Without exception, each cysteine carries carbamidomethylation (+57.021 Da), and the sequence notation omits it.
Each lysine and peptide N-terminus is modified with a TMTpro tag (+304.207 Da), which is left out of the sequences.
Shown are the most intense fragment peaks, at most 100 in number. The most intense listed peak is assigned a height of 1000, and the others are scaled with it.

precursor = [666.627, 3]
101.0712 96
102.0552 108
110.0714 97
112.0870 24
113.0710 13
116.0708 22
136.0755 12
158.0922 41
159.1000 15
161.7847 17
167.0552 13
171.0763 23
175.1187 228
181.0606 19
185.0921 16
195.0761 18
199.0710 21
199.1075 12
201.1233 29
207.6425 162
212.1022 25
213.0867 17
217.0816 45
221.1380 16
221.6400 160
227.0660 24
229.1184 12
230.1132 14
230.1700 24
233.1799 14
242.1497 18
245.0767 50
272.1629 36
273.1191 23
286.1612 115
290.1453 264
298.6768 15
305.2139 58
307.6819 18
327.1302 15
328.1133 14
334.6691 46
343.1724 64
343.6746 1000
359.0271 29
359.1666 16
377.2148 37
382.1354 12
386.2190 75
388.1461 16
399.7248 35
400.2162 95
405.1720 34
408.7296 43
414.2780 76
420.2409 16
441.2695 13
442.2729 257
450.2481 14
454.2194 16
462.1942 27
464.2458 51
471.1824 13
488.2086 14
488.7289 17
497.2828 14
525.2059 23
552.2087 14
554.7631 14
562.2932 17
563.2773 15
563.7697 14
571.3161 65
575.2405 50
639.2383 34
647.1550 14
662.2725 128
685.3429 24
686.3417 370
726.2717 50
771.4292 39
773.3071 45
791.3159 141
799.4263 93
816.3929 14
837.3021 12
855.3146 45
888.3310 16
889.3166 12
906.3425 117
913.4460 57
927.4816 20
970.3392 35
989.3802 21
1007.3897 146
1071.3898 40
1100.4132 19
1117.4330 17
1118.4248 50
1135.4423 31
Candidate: HEDLQTDESSM[+15.9949]DDR [99%]
Chemical formula: C72[13C]7H125N21[15N]2O35S; Theoretical neutral mass: 1996.8605 Da; Share of listed intensity explained: 78%; From protein: Ran-binding protein 10 (RANBP10, Q6VN20); Precursor neutral mass: 1996.859 Da; Residues whose order the peaks leave open: none
Fragment matches: {"b3 2+": 343.6746, "b3": 686.3417, "y2": 290.1453, "b1": 442.2729, "y1": 175.1187, "b1 2+": 221.6400, "y9-CH4SO": 1007.3897, "y7-CH4SO": 791.3159, "y6-CH4SO": 662.2725, "y8-CH4SO": 906.3425, "b2 2+": 286.1612, "immonium E": 102.0552, "immonium H": 110.0714, "immonium Q": 101.0712, "b4 2+": 400.2162, "b4": 799.4263, "a1": 414.2780, "b2": 571.3161, "cleaved tag": 305.2139, "b5 2+": 464.2458, "int. ED": 245.0767, "y6": 726.2717, "y5-CH4SO": 575.2405, "b3-H2O 2+": 334.6691, "int. TD": 217.0816, "y7": 855.3146, "y1-NH3": 158.0922, "y9": 1071.3898, "a4": 771.4292, "y8": 970.3392, "y3": 405.1720, "y5": 639.2383, "y10-CH4SO": 1135.4423, "int. DL-CO": 201.1233, "int. QT-H2O": 212.1022, "int. ED-H2O": 227.0660, "immonium R-NH3": 112.0870, "y2-NH3": 273.1191, "int. TD-H2O": 199.0710, "b5": 927.4816, "int. LQ": 242.1497, "y3-NH3": 388.1461, "b7-H2O 2+": 563.2773, "b7-NH3 2+": 563.7697, "int. QT": 230.1132, "y4-CH4SO": 488.2086, "y4": 552.2087, "y7-H2O": 837.3021, "int. DL": 229.1184}

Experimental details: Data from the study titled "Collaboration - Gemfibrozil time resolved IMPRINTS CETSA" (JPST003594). Organism of origin: Homo sapiens. Time-resolved IMPRINTS-CETSA (thermal shift proteomics) study of PC3 prostate cancer cells treated with 1 mM gemfibrozil, to find proteins whose thermal stability changes over time after treatment. DMSO control and four treatment times (30 min, 2 h, 6 h, 12 h) in three biological replicates were TMT16-multiplexed per heating temperature and fractionated before LC-MS. PC3 cells treated with gemfibrozil or DMSO, heat-challenged at several temperatures, soluble proteins digested, TMT16 labelled and pooled per temperature, fractionated offline, analysed on a Q Exactive. Sample conditions: strain: PC3; fraction: 12. The protease used was trypsin. How were the spectra acquired? On Q Exactive, using HCD.